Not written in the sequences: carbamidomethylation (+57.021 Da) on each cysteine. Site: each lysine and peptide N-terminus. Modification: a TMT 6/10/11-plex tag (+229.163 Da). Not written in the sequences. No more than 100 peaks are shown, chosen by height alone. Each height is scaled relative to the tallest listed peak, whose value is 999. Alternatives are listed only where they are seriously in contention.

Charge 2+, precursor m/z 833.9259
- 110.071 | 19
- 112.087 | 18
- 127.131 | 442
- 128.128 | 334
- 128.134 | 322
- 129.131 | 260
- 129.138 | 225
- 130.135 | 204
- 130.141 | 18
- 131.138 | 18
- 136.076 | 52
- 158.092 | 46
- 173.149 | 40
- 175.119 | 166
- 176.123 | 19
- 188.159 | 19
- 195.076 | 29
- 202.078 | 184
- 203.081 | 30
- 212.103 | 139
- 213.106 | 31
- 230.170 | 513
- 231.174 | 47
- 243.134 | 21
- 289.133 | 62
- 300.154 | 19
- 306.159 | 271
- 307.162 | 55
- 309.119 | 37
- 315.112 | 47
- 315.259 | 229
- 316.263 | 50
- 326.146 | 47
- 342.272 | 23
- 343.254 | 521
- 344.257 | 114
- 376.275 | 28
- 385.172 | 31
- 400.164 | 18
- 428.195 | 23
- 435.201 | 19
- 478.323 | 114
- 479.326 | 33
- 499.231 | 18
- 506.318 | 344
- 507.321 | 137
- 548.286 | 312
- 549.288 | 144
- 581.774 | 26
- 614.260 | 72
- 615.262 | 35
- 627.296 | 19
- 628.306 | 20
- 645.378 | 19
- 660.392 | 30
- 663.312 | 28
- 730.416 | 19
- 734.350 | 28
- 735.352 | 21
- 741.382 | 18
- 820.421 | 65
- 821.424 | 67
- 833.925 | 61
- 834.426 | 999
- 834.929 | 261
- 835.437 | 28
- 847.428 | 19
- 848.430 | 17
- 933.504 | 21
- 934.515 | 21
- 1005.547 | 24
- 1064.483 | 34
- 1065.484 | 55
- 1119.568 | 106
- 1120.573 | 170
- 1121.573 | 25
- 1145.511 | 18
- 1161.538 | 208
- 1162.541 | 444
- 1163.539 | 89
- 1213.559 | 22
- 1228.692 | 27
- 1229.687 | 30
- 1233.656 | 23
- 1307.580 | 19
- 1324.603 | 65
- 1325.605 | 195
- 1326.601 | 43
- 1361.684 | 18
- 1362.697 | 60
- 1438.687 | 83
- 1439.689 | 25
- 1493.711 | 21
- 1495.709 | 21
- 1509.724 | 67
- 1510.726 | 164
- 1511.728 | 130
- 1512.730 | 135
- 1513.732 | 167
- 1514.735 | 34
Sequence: LYPGCIADIEMR, 0.99
Mods: only the fixed ones; Formula: C70[13C]4H120N17[15N]O21S2; Theoretical neutral mass: 1665.8421 Da; Mass error: -2.9 ppm; Order not fixed by the main ion series: none
Ion assignments: y1+ (175.119), y2+ (306.159), y3+ (435.201), y4+ (548.286), y5+ (663.312), y6+ (734.350), y7+ (847.428), y9+ (1064.483), y10+ (1161.538), y11+ (1324.603), b1+ (343.254), b2+ (506.318), b4+ (660.392), b5+ (820.421), b6+ (933.504), b8+ (1119.568), b10+ (1361.684), y1-NH3+ (158.092), y2-NH3+ (289.133), y11-NH3+ (1307.580), a1+ (315.259), a2+ (478.323), precursor++ (833.925), internal IE (243.134), internal IAD (300.154), internal PGC (315.112), internal PGCI (428.195), internal PGCIA (499.231), internal PGCIAD (614.260), Imm-R-NH3 (112.087), Imm-Y (136.076), whole tag (230.170), reporter (127.131), reporter (128.128), reporter (128.134), reporter (129.131), reporter (129.138), reporter (130.135), reporter (130.141), reporter (131.138), y1+ iso1 (176.123), whole tag iso1 (231.174), y2+ iso1 (307.162), a1+ iso1 (316.263), b1+ iso1 (344.257), a2+ iso1 (479.326), b2+ iso1 (507.321), y4+ iso1 (549.288), internal PGCIAD iso1 (615.262), y6+ iso1 (735.352), b5+ iso1 (821.424), y7+ iso1 (848.430), b6+ iso1 (934.515)

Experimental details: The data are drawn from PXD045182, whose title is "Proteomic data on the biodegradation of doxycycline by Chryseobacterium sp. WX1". This sample is of Chryseobacterium sp. P567 origin. Digestion: trypsin. The mass spectrometer used was Orbitrap Exploris 480, with HCD as the fragmentation method.